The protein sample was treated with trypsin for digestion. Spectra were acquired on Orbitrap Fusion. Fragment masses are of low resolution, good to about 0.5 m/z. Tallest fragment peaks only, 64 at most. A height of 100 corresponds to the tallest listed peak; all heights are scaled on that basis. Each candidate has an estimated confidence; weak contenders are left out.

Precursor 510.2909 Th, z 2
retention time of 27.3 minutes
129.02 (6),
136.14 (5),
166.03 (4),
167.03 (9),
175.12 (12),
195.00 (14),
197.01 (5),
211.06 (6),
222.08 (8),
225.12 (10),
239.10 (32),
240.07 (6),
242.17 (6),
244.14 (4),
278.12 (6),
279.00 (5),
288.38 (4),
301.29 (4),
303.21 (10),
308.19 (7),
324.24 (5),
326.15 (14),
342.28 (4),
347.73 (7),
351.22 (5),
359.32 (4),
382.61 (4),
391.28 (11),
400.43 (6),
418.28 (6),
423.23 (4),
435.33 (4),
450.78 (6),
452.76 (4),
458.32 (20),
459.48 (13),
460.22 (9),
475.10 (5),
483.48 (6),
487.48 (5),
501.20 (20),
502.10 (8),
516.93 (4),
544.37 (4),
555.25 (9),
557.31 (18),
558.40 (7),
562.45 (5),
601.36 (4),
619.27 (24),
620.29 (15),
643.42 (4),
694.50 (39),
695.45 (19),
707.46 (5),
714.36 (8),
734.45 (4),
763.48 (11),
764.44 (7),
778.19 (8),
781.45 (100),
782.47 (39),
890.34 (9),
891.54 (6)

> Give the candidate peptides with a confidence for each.
THSHVVALR
P(correct): 99%
Runners-up: none found

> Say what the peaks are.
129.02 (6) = none,
136.14 (5) = none,
166.03 (4) = none,
167.03 (9) = none,
175.12 (12) = y1+,
195.00 (14) = none,
197.01 (5) = none,
211.06 (6) = a2+,
222.08 (8) = b2-NH3+,
225.12 (10) = none,
239.10 (32) = b2+,
240.07 (6) = none,
242.17 (6) = none,
244.14 (4) = none,
278.12 (6) = none,
279.00 (5) = none,
288.38 (4) = none,
301.29 (4) = none,
303.21 (10) = none,
308.19 (7) = b3-H2O+,
324.24 (5) = none,
326.15 (14) = b3+,
342.28 (4) = y3-NH3+,
347.73 (7) = y6++,
351.22 (5) = none,
359.32 (4) = y3+,
382.61 (4) = none,
391.28 (11) = y7++,
400.43 (6) = none,
418.28 (6) = none,
423.23 (4) = none,
435.33 (4) = none,
450.78 (6) = none,
452.76 (4) = none,
458.32 (20) = y4+,
459.48 (13) = none,
460.22 (9) = y8++,
475.10 (5) = none,
483.48 (6) = none,
487.48 (5) = none,
501.20 (20) = p-H2O++,
502.10 (8) = none,
516.93 (4) = none,
544.37 (4) = none,
555.25 (9) = none,
557.31 (18) = y5+,
558.40 (7) = y5+ 13C,
562.45 (5) = none,
601.36 (4) = none,
619.27 (24) = none,
620.29 (15) = none,
643.42 (4) = b6-H2O+,
694.50 (39) = y6+,
695.45 (19) = y6+ 13C,
707.46 (5) = none,
714.36 (8) = b7-H2O+,
734.45 (4) = none,
763.48 (11) = y7-H2O+,
764.44 (7) = none,
778.19 (8) = none,
781.45 (100) = y7+,
782.47 (39) = y7+ 13C,
890.34 (9) = none,
891.54 (6) = none

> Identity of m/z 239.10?
m/z 239.10: b2+, the first 2 residues (TH), charge 1+.